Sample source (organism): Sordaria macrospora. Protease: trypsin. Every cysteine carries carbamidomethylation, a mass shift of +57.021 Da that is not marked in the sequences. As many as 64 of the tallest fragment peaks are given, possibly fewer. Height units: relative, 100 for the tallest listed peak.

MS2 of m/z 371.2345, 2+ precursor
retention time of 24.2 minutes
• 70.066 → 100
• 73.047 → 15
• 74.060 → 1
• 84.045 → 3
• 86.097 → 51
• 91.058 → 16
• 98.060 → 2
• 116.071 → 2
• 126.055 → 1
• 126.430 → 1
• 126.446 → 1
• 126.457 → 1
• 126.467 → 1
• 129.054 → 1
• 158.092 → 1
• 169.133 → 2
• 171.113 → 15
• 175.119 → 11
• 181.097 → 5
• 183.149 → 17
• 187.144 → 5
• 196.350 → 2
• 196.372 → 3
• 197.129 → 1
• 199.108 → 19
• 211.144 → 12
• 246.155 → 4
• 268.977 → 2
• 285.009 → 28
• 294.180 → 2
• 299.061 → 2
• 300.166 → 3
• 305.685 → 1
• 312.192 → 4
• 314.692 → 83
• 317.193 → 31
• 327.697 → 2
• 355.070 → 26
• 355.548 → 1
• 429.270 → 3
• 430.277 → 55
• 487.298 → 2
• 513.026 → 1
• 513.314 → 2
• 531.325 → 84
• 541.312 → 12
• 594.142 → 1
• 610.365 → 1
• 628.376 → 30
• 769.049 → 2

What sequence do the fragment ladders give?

With m/z 371.2345 and charge 2+, the precursor has a neutral mass of 740.454 Da.

From the C-terminus, the y series, with water plus one proton (19.018) as its origin:
y1 175.119: +156.101 = R
y2 246.155: +71.036 = A
y3 317.193: +71.038 = A
y4 430.277: +113.084 = L/I
y5 531.325: +101.048 = T
y6 628.376: +97.051 = P
Step from the last y ion to MH+: 113.09 = L/I

With a proton (1.007) as the starting point, the b ladder from the N-terminus reads:
b2 211.144: +210.137 = a gap, perhaps L/I + P
b3 312.192: +101.048 = T

Matched peptide: LPTIAAR. Calculated mass: 740.454 Da. The ladders do not distinguish L from I.

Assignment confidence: 0.99
Fragment annotation: 175.119 y1, 246.155 y2, 317.193 y3, 430.277 y4, 531.325 y5, 628.376 y6, 314.692 y6++, 211.144 b2, 312.192 b3, 158.092 y1-NH3, 300.166 y3-NH3, 513.314 y5-H2O, 610.365 y6-H2O, 305.685 y6-H2O++, 294.180 b3-H2O, 183.149 a2, 171.113 int PT-CO, 181.097 int PT-H2O, 199.108 int PT, 70.066 Imm-P, 74.060 Imm-T, 86.097 Imm-L/I